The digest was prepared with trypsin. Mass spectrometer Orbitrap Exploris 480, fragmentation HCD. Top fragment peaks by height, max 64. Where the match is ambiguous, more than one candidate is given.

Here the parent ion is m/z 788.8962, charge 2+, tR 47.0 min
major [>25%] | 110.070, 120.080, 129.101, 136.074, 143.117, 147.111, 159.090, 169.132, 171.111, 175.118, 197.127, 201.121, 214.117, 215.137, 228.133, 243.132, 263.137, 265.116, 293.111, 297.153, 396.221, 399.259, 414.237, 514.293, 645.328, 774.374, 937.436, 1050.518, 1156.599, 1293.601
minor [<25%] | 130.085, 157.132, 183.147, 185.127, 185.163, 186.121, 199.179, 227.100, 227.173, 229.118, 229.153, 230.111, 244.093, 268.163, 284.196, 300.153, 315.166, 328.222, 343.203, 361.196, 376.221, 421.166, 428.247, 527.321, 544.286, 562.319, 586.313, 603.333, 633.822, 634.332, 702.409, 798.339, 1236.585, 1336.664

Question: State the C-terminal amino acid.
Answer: That is arginine (R).

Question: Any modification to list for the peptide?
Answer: No, there is none to report.

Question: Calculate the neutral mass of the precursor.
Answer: Neutral mass: 1575.778 Da; formula: (m/z − 1.00728) × 2.

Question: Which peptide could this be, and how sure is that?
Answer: GLIGGELYEMPLER 0.90

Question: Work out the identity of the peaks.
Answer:
ion	m/z
immonium Y	136.074
a2	143.117
b2	171.111
y1	175.118
internal-IGG	228.133
internal-GGE	244.093
b3	284.196
internal-GEL	300.153
y4	514.293
y5	645.328
y6	774.374
y7	937.436
y8	1050.518
y10	1236.585
y11	1293.601